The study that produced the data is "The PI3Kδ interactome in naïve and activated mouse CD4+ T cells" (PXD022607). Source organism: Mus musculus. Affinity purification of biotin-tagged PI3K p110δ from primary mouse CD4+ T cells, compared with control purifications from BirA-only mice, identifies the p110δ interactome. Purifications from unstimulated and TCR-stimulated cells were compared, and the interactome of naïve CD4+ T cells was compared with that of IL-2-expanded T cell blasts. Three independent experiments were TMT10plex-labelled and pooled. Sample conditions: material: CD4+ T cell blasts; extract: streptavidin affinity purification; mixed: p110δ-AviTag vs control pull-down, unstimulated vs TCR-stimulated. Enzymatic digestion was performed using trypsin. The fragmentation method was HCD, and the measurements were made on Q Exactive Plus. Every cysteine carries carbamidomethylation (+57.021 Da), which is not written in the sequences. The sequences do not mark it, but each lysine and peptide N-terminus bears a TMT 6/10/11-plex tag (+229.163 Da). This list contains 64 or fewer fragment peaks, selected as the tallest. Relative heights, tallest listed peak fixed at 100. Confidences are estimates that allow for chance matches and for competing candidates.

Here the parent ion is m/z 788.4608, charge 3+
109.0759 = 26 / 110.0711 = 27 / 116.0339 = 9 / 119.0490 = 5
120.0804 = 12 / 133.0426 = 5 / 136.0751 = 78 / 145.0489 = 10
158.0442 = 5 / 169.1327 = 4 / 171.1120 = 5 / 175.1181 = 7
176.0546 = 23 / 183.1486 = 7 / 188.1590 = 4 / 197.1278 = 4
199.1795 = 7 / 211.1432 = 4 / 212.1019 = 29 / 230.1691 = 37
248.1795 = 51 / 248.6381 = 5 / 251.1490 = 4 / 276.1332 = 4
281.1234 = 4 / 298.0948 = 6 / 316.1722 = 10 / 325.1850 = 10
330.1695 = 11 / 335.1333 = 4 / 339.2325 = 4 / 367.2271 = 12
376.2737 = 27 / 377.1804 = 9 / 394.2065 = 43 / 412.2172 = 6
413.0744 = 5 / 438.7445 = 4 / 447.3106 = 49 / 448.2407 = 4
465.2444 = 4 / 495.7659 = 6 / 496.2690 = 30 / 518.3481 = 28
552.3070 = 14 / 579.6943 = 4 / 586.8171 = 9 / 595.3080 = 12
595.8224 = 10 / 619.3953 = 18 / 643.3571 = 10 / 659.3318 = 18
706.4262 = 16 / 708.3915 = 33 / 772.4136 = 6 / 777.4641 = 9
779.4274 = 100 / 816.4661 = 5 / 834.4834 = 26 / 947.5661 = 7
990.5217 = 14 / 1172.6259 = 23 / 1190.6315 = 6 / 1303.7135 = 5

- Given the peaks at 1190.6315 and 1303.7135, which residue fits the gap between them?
  The gap equals 113.0820 and corresponds to leucine or isoleucine (L/I), which has a residue mass of 113.0841.

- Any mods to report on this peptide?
  Nope.

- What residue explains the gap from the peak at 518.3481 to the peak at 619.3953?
  A residue mass of 101.0477, that of threonine (T), matches the observed gap of 101.0472.

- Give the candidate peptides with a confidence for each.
  MSFIAPNLSIIIGASTAAK (very high)

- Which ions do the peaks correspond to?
  F immonium at 120.0804, whole tag at 230.1691, PNL internal at 325.1850, y1 at 376.2737, PNLS internal at 412.2172, y2 at 447.3106, b2 at 448.2407, y3 at 518.3481, b3 at 595.3080, y4 at 619.3953, y5 at 706.4262, b4 at 708.3915, y6 at 777.4641, b5 at 779.4274, y7-H2O at 816.4661, y7 at 834.4834, y8 at 947.5661, b7 at 990.5217, b9-H2O at 1172.6259, b9 at 1190.6315, b10 at 1303.7135

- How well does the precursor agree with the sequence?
  The deviation from the calculated m/z of 788.4639 is -4.0 ppm.

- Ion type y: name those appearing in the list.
  y1, y2, y3, y4, y5, y6, y7 and y8.

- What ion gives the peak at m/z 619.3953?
  m/z 619.3953 corresponds to y4, i.e. the last 4 residues (TAAK), charge 1+.